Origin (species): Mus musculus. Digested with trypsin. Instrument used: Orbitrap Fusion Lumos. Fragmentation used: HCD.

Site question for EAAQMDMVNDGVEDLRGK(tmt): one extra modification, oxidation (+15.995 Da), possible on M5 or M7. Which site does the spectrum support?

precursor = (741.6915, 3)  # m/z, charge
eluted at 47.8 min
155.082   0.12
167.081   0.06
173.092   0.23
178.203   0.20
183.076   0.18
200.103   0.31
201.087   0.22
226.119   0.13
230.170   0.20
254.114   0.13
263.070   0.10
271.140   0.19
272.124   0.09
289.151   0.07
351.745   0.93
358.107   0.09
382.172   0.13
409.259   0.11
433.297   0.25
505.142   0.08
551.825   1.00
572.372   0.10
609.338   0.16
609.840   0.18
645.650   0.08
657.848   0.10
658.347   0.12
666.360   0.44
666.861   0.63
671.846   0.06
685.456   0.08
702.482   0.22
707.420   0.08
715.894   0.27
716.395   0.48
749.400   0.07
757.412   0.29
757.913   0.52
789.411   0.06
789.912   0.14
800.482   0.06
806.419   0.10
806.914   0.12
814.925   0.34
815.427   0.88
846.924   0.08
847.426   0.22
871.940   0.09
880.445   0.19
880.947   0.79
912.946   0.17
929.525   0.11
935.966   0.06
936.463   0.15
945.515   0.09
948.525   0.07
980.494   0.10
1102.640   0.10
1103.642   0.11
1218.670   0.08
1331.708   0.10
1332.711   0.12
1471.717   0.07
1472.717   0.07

The peptide is EAAQMDM(ox)VNDGVEDLRGK(tmt); the site is M7. A fit to y12²⁺ at 789.411 and y13²⁺ at 846.924 is obtained with M7 and not with M5.

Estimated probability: 98%
Assignments:
m/z 551.83: y8²⁺
m/z 351.75: y4²⁺
m/z 666.86: y10²⁺ 13C
m/z 757.91: y12-CH4SO²⁺ 13C
m/z 666.36: y10²⁺
m/z 814.93: y13-CH4SO²⁺
m/z 757.41: y12-CH4SO²⁺
m/z 715.89: y11²⁺
m/z 433.30: y2
m/z 173.09: a2
m/z 702.48: y4
m/z 201.09: b2
m/z 230.17: cleaved tag
m/z 271.14: AAQ internal
m/z 183.08: b2-H2O
m/z 609.84: y9²⁺ 13C
m/z 609.34: y9²⁺
m/z 254.11: b3-H2O
m/z 382.17: b4-H2O
m/z 1332.71: y10 13C
m/z 658.35: y10-NH3²⁺ 13C
m/z 1103.64: y8 13C
m/z 929.53: y6-NH3
m/z 409.26: y5²⁺
m/z 1102.64: y8
m/z 657.85: y10-NH3²⁺
m/z 1331.71: y10
m/z 572.37: y3-NH3
m/z 272.12: b3
m/z 846.92: y13²⁺
m/z 685.46: y4-NH3
m/z 800.48: y5-NH3
m/z 789.41: y12²⁺